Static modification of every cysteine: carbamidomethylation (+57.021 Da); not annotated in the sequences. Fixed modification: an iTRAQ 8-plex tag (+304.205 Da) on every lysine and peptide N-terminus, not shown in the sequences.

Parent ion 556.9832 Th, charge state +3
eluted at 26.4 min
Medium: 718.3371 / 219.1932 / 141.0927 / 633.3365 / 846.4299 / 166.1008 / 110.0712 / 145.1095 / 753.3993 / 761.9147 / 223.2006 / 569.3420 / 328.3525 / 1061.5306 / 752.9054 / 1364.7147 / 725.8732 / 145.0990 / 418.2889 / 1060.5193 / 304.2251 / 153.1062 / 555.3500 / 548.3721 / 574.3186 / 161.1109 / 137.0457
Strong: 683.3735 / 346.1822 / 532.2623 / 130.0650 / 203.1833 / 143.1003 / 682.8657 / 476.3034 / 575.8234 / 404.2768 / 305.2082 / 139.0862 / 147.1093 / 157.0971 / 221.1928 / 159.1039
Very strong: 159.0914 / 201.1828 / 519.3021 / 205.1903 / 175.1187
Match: VDKWWGNR (prob. 99%)
Modifications: only the fixed ones; Elemental formula: C63[13C]14H117N21[15N]2O18; Explained intensity: 36%; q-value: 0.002
Explained peaks: 159.0914 [W immonium], 175.1187 [y1+], 346.1822 [y3+], 404.2768 [b1+], 476.3034 [b3++], 519.3021 [b2+], 532.2623 [y4+], 569.3420 [b4++], 575.8234 [y6++], 633.3365 [y7++], 718.3371 [y5+]

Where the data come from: Cleavage enzyme: trypsin. Instrument: Q Exactive.